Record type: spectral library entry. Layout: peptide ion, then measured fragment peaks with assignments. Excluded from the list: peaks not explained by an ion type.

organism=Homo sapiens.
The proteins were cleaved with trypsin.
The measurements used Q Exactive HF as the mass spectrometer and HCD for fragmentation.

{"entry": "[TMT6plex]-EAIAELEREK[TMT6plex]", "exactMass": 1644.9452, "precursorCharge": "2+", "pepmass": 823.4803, "moz": [230.170,359.212,430.250,376.275,814.966,1287.747,543.334,331.217,743.413,903.545,1103.623,661.419,614.371,1216.708,505.319,402.255,515.339,856.496,985.539,886.517], "int": [100,38,38,33,24,22,21,20,20,15,15,15,14,12,11,9,8,7,6,6], "ion": ["intact tag","b1","b2","y1","precursor-17^2","y9","b3","a1","b5","y5","y7","y3","b4","y8","y2","a2","a3","b6","b7","y5-17"]}
Estimated confidence: 99%

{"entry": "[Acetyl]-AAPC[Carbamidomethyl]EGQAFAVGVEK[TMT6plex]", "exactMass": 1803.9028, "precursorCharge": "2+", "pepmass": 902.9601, "moz": [661.408,230.170,258.091,376.276,387.133,760.476,505.318,230.096,831.513,572.214,978.582,444.154,643.250,1049.619,290.080,604.387,167.082,347.102,120.081,133.043,329.128,487.308,186.087,219.113,1234.700,827.336], "int": [100,75,73,61,48,43,41,36,35,31,27,22,21,17,16,16,13,11,9,9,8,6,6,6,6,6], "ion": ["y4","intact tag","internal-PC[Carbamidomethyl]","y1","internal-PC[Carbamidomethyl]E","y5","y2","internal-PC[Carbamidomethyl]-28","y6","internal-PC[Carbamidomethyl]EGQ","y7","internal-PC[Carbamidomethyl]EG","internal-PC[Carbamidomethyl]EGQA","y8","internal-C[Carbamidomethyl]E","y3","b2-18","internal-C[Carbamidomethyl]EG","Imm-F","Imm-C(cam)","internal-APC[Carbamidomethyl]","y2-18","internal-GQ","internal-AF","y10","b8"]}
Estimated confidence: 99%

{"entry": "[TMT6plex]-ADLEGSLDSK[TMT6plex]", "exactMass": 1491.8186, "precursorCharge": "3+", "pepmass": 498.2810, "moz": [416.234,463.307,578.335,529.318,230.170,658.361,715.382,376.275,784.403,774.419,802.414,560.324,173.128,630.366,301.207,501.323,691.418,201.123,273.212,229.118,183.113], "int": [100,80,67,63,40,40,38,38,35,23,22,17,14,14,11,9,8,7,6,6,4], "ion": ["b2","y2","y3","b3","intact tag","b4","b5","y1","b6-18","a6","b6","y3-18","internal-SL-28","a4","b1","a3","y4","internal-SL","a1","internal-DL","internal-SL-18"]}
Estimated confidence: 99%

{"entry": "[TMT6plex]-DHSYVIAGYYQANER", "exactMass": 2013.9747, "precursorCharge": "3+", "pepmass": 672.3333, "moz": [136.076,569.288,732.351,285.148,551.278,482.256,366.679,276.142,1000.448,175.119,1071.485,357.674,241.632,831.420,345.197,230.170,780.363,704.356,292.129,489.242,416.213,714.341,617.300,541.293,803.425,110.072,454.261,1184.569,943.427], "int": [100,41,30,27,27,26,24,24,20,20,19,18,17,16,16,14,14,12,12,10,10,9,9,7,7,6,6,6,5], "ion": ["Imm-Y","b3","b4","b3^2","b3-18","b2","b4^2","b3-18^2","y8","y1","y9","b4-18^2","b2^2","b5","b1","intact tag","y6","a4","internal-YQ","y4","b5^2","b4-18","y5","a3","a5","Imm-H","a2","y10","y7"]}
Estimated confidence: 99%